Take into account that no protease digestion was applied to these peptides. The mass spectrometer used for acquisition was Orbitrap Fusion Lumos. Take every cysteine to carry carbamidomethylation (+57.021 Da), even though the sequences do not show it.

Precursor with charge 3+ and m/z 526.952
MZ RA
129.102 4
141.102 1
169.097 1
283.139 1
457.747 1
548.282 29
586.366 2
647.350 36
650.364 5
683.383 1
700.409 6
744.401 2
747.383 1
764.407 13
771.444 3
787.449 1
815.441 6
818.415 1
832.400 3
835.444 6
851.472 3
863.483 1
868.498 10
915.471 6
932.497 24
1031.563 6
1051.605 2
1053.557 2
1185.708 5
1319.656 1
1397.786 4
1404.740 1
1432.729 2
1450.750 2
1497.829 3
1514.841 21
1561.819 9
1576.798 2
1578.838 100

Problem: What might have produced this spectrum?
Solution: RLYDVPANSM(+15.99)RLK, probability 0.99

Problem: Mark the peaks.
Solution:
650.364	y5
764.407	y6
835.444	y7
932.497	y8
1031.563	y9
548.282	b4
647.350	b5
744.401	b6
815.441	b7
1319.656	b11
1432.729	b12
129.102	y1-H2O
586.366	y5-CH4SO
700.409	y6-CH4SO
747.383	y6-NH3
771.444	y7-CH4SO
818.415	y7-NH3
868.498	y8-CH4SO
915.471	y8-NH3
457.747	y8-H2O²⁺
1404.740	y12-H2O
787.449	a7
1578.838	p
141.102	internal-PA-CO
169.097	internal-PA
283.139	internal-PAN

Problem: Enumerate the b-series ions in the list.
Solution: b4, b5, b6, b7, b11 and b12.

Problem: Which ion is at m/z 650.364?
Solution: m/z 650.364 is y5: the last 5 residues (SMRLK), charge 1+.

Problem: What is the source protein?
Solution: Mitotic checkpoint protein BUB3 (BUB3, O43684), residues 40 to 52.

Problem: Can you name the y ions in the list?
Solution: y5, y6, y7, y8 and y9.